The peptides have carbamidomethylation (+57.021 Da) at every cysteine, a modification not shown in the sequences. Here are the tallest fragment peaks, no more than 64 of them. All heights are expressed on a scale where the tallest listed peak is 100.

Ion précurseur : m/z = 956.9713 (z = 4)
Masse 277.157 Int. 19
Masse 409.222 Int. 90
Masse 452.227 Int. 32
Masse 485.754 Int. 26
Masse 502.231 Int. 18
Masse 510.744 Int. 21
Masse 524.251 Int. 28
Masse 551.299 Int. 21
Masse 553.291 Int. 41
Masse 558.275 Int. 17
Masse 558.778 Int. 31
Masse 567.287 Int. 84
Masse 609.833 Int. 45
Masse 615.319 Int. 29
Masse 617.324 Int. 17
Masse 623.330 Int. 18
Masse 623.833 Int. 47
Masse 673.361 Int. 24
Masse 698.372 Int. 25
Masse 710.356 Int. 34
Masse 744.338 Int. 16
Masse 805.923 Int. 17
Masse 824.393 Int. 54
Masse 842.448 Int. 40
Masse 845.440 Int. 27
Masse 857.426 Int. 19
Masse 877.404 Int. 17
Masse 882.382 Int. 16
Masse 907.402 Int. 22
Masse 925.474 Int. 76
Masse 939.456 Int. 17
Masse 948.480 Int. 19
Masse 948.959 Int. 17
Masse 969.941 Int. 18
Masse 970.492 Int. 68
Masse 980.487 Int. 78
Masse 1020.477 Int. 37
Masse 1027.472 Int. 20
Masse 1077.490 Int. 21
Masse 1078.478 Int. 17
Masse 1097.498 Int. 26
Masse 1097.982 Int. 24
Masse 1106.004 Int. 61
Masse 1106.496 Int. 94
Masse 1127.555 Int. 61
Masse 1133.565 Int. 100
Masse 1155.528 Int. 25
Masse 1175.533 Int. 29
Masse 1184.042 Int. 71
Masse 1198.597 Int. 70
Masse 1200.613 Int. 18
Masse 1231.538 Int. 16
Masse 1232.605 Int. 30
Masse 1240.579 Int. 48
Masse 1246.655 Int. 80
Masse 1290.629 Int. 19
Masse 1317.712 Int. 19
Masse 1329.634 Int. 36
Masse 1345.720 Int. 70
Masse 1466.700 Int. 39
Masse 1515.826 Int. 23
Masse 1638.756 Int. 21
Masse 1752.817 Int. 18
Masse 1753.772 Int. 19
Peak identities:
277.157,int YL
409.222,y3
485.754,b8(2+)
502.231,int TERN(deam)
524.251,y4
558.275,b9-18(2+)
558.778,b9-17(2+)
567.287,b9(2+)
615.319,b10-17(2+)
623.833,b10(2+)
673.361,b11(2+)
710.356,y6
824.393,y7
842.448,b7
969.941,y17(2+)
970.492,b8
980.487,y9
1077.490,y19(2+)
1097.498,y20-17(2+)
1106.004,y20(2+)
1106.496,y20(2+) iso1
1127.555,y10
1133.565,b9
1155.528,y21(2+)
1175.533,y22-17(2+)
1184.042,y22(2+)
1198.597,y11
1240.579,y23(2+)
1246.655,b10
1329.634,y12
1345.720,b11
1466.700,y13
1515.826,b13
1638.756,y15
Ranking:
- ILNTERN(deam)QYLVLGVGTNWNGDHMAFGVNSVDSFR	weak
- ILN(deam)TERNQYLVLGVGTNWNGDHMAFGVNSVDSFR	very weak
Positional isomers that this scan does not fully resolve.

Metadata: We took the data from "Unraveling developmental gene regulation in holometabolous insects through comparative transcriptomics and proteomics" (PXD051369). Organism of origin: Bombyx mori. Sample conditions: material: whole animal; time: egg, freshly laid (white); stage: egg. Enzyme used for proteolysis: trypsin. Mass spectrometer: Orbitrap Exploris 480. Fragmentation method: HCD.